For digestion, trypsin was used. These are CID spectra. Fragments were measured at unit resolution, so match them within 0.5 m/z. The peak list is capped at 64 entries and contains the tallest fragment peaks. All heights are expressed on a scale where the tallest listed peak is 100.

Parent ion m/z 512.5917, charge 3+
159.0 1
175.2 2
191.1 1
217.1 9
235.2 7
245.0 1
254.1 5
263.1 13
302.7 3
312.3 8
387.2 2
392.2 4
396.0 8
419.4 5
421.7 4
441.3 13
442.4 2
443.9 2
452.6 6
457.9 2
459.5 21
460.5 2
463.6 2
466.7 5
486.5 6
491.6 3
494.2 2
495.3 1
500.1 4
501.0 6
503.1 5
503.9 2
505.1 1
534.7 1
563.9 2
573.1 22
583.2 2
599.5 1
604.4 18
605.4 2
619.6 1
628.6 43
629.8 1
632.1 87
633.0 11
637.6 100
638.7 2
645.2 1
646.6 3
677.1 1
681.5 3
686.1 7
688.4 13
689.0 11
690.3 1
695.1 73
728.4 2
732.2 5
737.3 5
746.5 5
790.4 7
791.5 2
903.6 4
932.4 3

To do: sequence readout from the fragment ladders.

The precursor appears at m/z 512.5917 with charge 3+; its neutral mass is 1534.753 Da.

y ions read from the C-terminal end; the starting point is water plus a proton (19.018):
y1 175.2: +156.2 = R
y2 312.3: +137.1 = H
y3 441.3: +129.0 = E
y4 604.4: +163.1 = Y
y5 790.4: +186.0 = W
y6 903.6: +113.2 = L/I
From the last y ion up to MH+: 632.2 = a gap that this step does not resolve

Reading the b ions from the N-terminus, with a proton (1.007) as the start:
b2 263.1: +262.1 = possibly D + F, or D + M(+15.99), or M + M, or V + Y (order not shown)
b3 392.2: +129.1 = E
b(n) 746.5: +354.3 = a gap that this step does not resolve
b(n) 932.4: +185.9 = W

Given the precursor mass, the b ion at 392.2 and the y ion at 903.6 break bonds that are 241.0 apart: possibly K/Q + L/I (order not shown)

That gives [262.1 Da]E[241.0 Da]LWYEHR; these steps do not settle the rest. Read L as L or I.

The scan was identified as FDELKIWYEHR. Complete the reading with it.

262.1: FD, 262.095 by calculation
241.0: LK, 241.179 by calculation
Total: 1534.757 Da calculated, 1534.753 Da from the precursor.

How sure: confident, 99%
Matched peaks: y1 (175.2), a2 (235.2), b2 (263.1), y2 (312.3), b3 (392.2), y5^2+ (396.0), y3 (441.3), y3 isotope (442.4), y8^2+ (573.1), y4 (604.4), y4 isotope (605.4), y9-18^2+ (628.6), y9^2+ (637.6), b10^2+ (681.5), y10^2+ (695.1), b6 (746.5), y5 (790.4), y5 isotope (791.5), y6 (903.6), b7 (932.4)